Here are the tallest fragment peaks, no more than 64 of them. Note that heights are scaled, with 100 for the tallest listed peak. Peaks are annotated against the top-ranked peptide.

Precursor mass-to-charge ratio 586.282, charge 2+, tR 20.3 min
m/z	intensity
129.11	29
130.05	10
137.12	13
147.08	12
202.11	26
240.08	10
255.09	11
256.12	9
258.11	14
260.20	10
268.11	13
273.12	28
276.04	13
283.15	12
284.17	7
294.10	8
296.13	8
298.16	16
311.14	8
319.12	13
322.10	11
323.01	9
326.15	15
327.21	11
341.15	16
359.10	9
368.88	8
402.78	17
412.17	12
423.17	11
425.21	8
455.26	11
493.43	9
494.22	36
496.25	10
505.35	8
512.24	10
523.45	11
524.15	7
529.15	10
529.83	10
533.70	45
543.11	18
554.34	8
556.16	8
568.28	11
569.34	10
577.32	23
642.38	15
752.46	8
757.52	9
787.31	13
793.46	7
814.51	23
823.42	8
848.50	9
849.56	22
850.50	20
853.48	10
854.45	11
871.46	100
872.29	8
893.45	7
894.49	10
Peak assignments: y2 (341.15), y3 (455.26), y4 (556.16), y6 (757.52), y7 (814.51), y8 (871.46), b3 (202.11), y1-H2O (137.12), y8-H2O (853.48), y8-NH3 (854.45), y10-H2O 2+ (505.35), y11-H2O 2+ (533.70), b4-H2O (283.15), a4 (273.12), p-H2O 2+ (577.32), y8 M+1 (872.29)
Assignment: SGGVGGSNTNWK[+8.0142]
Posterior probability: 99%
Elemental formula: C42[13C]6H74N14[15N]2O18
Backbone bonds with an ion: 7 of 11
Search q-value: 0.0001
Source protein: Replication protein A 70 kDa DNA-binding subunit (RPA1, P27694)
Species: Homo sapiens
Observed mass: 1170.549 Da
Residues whose order the peaks leave open: S1-G3, S7-N8, W11-K12

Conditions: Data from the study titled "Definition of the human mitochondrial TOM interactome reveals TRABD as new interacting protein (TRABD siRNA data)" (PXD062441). Sample organism: Homo sapiens. Sample details: strain: HEK293 Flp-In T-REx; material: whole cell lysate; medium: SILAC DMEM high glucose with 10% dialyzed FBS; time: 72 h after siRNA transfection; silac mix: TRABD siRNA versus non-targeting siRNA. Digestion protease: trypsin. The spectra come from Orbitrap Ascend, and fragmentation was by HCD. Low-resolution MS/MS; allow 0.5 m/z on fragment masses.